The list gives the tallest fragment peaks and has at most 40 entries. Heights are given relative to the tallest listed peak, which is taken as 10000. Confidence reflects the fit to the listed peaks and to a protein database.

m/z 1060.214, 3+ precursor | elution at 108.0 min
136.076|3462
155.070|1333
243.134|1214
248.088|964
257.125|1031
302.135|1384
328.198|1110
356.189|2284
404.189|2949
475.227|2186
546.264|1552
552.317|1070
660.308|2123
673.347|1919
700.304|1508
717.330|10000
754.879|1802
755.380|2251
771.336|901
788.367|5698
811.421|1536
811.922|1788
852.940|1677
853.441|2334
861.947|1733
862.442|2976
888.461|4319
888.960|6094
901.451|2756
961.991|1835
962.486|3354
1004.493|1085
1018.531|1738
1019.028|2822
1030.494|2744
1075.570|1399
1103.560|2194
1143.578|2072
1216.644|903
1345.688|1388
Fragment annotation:
248.09  y2 +DN
404.19  y3 +R
475.23  y4 +A
546.26  y5 +A
660.31  y6 +N
717.33  y7 +G
788.37  y8 +A
901.45  y9 +L
1030.49  y10 +E
1143.58  y11 +L
552.32  b7
1004.49  b11
1103.56  b12 +V
1216.64  b13 +L
1345.69  b14 +E
700.30  y7-NH3
771.34  y8-NH3
1075.57  a12
243.13  internal LE
257.13  internal NAA
302.14  internal TAE
136.08  imm Y
Peptide: VGAGAPVYM(+15.99)AAVLEYLTAEILELAGNAARDN
Confidence: 0.99
Mods: oxidation on M9
Calculated mass: 3177.6016 Da
Backbone bonds with an ion: 15 of 30
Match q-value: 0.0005
Observed mass: 3177.620 Da
Order not fixed by the main ion series: V1-V7, Y8-A11, Y15-I20, D30-N31

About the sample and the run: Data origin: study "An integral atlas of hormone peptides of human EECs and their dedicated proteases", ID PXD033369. Species: Homo sapiens. Lysates: urea lysis, methanol/chloroform peptide extraction; supernatants acidified. Reduction/alkylation, Oasis HLB SPE. Nano-LC C18 (Poroshell 50 cm), 95 min gradient, Orbitrap Exploris 480 DDA, stepped HCD. Experimental condition: genotype: PCSK1 and PCSK2 double knockout. Digestion: trypsin. The instrument used was Orbitrap Exploris 480.